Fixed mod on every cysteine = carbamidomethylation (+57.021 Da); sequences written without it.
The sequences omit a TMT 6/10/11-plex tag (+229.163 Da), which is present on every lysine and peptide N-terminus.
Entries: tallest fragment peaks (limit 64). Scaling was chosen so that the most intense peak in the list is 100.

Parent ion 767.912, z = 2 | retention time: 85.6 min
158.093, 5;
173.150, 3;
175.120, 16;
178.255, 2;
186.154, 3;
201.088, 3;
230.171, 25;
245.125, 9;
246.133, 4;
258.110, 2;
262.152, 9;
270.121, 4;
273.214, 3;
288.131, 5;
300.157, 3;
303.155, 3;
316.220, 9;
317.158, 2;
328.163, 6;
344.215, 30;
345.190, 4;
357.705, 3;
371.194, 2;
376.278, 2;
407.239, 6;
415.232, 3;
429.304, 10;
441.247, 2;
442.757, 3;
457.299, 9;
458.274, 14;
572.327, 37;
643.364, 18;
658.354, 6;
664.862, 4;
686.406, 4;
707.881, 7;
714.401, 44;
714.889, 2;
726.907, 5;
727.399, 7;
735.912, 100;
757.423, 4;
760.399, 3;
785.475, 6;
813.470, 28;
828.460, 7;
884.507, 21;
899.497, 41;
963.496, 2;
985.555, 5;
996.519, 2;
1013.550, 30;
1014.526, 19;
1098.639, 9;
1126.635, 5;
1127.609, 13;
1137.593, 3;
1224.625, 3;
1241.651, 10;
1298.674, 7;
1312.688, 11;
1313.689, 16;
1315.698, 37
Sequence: NIDAAVAEIM[Oxidation]SR - 0.99
Calculated monoisotopic mass: 1533.8024 Da
Bonds covered: 11 of 11
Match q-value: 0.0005
Species: Desulfitobacterium hafniense
Precursor neutral mass: 1533.809 Da
Residues whose order the peaks leave open: none
Assignments: 158.09 (y1-NH3) | 175.12 (y1) | 230.17 (whole tag) | 245.13 (y2-NH3) | 258.11 (internal-DAA) | 262.15 (y2) | 300.16 (internal-IDA) | 316.22 (a1) | 344.22 (b1) | 345.19 (y3-CH4SO) | 371.19 (internal-IDAA) | 429.30 (a2) | 457.30 (b2) | 458.27 (y4-CH4SO) | 572.33 (b3) | 643.36 (b4) | 658.35 (y6-CH4SO) | 686.41 (a5) | 714.40 (b5) | 735.91 (precursor-CH4SO++) | 757.42 (y7-CH4SO) | 785.48 (a6) | 813.47 (b6) | 828.46 (y8-CH4SO) | 884.51 (b7) | 899.50 (y9-CH4SO) | 963.50 (y9) | 985.56 (a8) | 996.52 (b8-NH3) | 1013.55 (b8) | 1014.53 (y10-CH4SO) | 1098.64 (a9) | 1126.64 (b9) | 1127.61 (y11-CH4SO)

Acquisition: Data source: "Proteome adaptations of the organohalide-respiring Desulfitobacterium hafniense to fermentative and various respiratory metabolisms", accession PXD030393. This sample is of Desulfitobacterium hafniense DCB-2 origin. Experimental condition: strain: DCB-2; material: cells; extract: OFF-Gel peptide fraction; fraction: 01. Enzyme: trypsin. Fragmentation was carried out by HCD, with Orbitrap Fusion Lumos as the instrument.